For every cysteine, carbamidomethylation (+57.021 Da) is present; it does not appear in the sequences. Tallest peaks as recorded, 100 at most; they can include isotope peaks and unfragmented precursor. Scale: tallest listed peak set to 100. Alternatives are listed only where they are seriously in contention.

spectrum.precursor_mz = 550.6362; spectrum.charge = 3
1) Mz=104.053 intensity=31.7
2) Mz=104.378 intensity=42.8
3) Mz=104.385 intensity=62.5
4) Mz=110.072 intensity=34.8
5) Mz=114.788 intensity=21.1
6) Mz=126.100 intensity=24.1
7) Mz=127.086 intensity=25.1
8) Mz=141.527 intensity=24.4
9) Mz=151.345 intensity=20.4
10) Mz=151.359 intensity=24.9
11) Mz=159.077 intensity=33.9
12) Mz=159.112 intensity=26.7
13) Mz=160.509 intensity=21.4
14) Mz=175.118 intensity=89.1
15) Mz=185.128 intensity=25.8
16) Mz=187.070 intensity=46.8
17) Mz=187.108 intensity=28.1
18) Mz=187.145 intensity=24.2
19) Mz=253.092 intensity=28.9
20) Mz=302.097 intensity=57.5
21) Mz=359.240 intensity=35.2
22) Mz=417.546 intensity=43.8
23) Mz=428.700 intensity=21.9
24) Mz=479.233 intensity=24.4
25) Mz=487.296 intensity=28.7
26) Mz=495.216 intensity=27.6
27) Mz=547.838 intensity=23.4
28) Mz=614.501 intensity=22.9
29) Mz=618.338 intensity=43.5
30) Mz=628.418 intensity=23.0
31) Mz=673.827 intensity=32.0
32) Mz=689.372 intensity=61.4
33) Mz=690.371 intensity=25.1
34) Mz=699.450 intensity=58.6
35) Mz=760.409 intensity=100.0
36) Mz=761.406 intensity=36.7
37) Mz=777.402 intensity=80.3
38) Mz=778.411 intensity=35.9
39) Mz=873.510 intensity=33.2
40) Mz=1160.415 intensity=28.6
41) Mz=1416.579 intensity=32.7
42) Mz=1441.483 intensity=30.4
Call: GVHNALNALAAMQLAR (prob. 0.99)
Modifications: none; Chemical formula: C70H120N24O20S; Theoretical neutral mass: 1648.8831 Da; Mass error: +2.2 ppm; Share of listed intensity explained: 43%; Observed mass: 1648.887 Da; Order taken from the database: G1-A5, L6-A8, L14-A15
Annotation: y1 (175.118) | y3 (359.240) | y4 (487.296) | y5 (618.338) | y6 (689.372) | y7 (760.409) | y8 (873.510) | b5 (479.233) | b8 (777.402) | imm. M (104.053) | imm. H (110.072) | y6 M+1 (690.371) | y7 M+1 (761.406) | b8 M+1 (778.411)

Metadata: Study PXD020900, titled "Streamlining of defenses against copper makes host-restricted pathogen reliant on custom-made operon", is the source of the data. Biological source: Bordetella bronchiseptica. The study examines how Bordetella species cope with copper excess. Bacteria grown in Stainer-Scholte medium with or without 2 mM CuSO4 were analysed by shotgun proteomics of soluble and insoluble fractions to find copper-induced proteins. Recorded for this sample: material: cells; medium: Stainer-Scholte medium. For digestion, trypsin was used. The spectra were recorded on Q Exactive.